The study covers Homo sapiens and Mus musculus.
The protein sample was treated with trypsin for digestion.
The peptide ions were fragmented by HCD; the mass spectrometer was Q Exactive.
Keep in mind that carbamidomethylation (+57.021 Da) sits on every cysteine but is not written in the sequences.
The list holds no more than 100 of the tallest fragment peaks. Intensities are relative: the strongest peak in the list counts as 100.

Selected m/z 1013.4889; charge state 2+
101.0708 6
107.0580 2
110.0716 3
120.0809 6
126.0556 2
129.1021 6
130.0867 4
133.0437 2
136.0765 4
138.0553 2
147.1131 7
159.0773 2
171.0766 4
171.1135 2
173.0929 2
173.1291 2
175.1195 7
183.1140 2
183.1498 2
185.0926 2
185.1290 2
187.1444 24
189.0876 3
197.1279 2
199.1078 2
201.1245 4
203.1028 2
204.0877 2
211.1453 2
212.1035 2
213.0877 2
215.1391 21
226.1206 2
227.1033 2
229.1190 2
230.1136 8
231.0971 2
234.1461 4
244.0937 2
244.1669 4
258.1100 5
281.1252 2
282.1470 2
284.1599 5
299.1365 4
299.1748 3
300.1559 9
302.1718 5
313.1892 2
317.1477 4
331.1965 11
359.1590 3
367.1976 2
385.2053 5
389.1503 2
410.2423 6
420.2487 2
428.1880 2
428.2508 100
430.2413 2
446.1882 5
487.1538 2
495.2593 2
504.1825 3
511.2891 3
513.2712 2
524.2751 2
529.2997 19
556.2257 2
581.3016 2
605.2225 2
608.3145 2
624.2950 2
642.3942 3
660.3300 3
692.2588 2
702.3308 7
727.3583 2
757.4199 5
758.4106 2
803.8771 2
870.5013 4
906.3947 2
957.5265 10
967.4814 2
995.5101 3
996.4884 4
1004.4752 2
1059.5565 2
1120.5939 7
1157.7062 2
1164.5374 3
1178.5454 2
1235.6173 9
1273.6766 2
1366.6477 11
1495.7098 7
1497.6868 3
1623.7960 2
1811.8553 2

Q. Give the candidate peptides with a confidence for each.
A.
  TLSTQEMDYSLDITPPSK (confidence 0.99)

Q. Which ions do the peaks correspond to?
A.
| m/z | ion |
|---|---|
| 428.2508 | y4+ |
| 187.1444 | a2+ |
| 215.1391 | b2+ |
| 529.2997 | y5+ |
| 331.1965 | y3+ |
| 1366.6477 | y12+ |
| 957.5265 | y9+ |
| 1235.6173 | y11+ |
| 230.1136 | int. TQ |
| 1120.5939 | y10+ |
| 147.1131 | y1+ |
| 1495.7098 | y13+ |
| 129.1021 | y1-H2O+ |
| 410.2423 | y4-H2O+ |
| 101.0708 | immonium Q |
| 446.1882 | int. STQE |
| 258.1100 | int. QE |
| 757.4199 | y7+ |
| 284.1599 | b3-H2O+ |
| 385.2053 | b4-H2O+ |
| 302.1718 | b3+ |
| 171.0766 | int. ST-H2O |
| 299.1365 | int. STQ-H2O |
| 201.1245 | int. LS |
| 317.1477 | int. STQ |
| 870.5013 | y8+ |
| 234.1461 | y2+ |
| 136.0765 | immonium Y |
| 130.0867 | y1-NH3+ |
| 359.1590 | int. TQE |
| 189.0876 | int. ST |
| 511.2891 | y5-H2O+ |
| 1497.6868 | b13+ |
| 642.3942 | y6+ |
| 660.3300 | b6+ |
| 1004.4752 | prec-H2O++ |
| 171.1135 | int. TP-CO |
| 185.0926 | int. PS |
| 212.1035 | int. TQ-H2O |
| 173.1291 | int. LS-CO |
| 197.1279 | b2-H2O+ |
| 513.2712 | b5-H2O+ |
| 282.1470 | int. PPS |
| 199.1078 | int. TP |
| 1811.8553 | y16+ |
| 389.1503 | int. QEM |
| 906.3947 | b8+ |
| 183.1140 | int. LS-H2O |
| 803.8771 | y14-NH3++ |
| 229.1190 | int. LD |
| 313.1892 | y3-H2O+ |

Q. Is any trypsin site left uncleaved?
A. No.

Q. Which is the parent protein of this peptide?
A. Tandem C2 domains nuclear protein (TC2N, Q8N9U0, Homo sapiens), residues 330 to 347.